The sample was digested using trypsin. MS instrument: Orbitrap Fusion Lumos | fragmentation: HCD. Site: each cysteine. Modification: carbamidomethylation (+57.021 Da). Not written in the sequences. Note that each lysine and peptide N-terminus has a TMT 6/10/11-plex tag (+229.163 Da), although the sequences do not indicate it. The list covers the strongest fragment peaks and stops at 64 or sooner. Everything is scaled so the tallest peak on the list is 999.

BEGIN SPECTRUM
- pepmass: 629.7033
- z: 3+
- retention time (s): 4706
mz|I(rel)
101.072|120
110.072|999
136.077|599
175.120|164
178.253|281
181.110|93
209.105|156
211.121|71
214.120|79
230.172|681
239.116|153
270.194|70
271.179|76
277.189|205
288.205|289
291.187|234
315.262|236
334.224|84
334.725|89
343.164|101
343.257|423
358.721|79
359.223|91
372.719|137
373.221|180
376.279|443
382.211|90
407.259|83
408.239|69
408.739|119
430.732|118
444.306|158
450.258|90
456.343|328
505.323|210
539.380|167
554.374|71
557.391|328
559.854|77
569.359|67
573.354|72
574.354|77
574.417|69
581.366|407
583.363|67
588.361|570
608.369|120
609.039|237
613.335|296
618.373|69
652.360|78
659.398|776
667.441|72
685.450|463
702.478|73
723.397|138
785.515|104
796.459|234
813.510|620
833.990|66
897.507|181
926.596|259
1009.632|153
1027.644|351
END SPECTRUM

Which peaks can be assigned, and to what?
| m/z | ion |
|---|---|
| 376.279 | y1 +K |
| 505.323 | y2 +E |
| 652.360 | y3 +M(ox) |
| 723.397 | y4 +A |
| 430.732 | y5^2 +H |
| 343.257 | b1 +L |
| 456.343 | b2 +L |
| 557.391 | b3 +T |
| 685.450 | b4 +Q |
| 813.510 | b5 +Q |
| 926.596 | b6 +L |
| 1027.644 | b7 +T |
| 618.373 | b9^2 +HA |
| 588.361 | y3-CH4SO |
| 659.398 | y4-CH4SO |
| 796.459 | y5-CH4SO |
| 897.507 | y6-CH4SO |
| 539.380 | b3-H2O |
| 667.441 | b4-H2O |
| 1009.632 | b7-H2O |
| 315.262 | a1 |
| 785.515 | a5 |
| 608.369 | prec-CH4SO^3 |
| 101.072 | immonium Q |
| 110.072 | immonium H |
| 230.172 | intact tag |

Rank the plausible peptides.
1. LLTQQLTHAM(ox)EK | 99%

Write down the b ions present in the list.
b1, b2, b3, b4, b5, b6, b7 and b9.

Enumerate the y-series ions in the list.
y1, y2, y3, y4 and y5.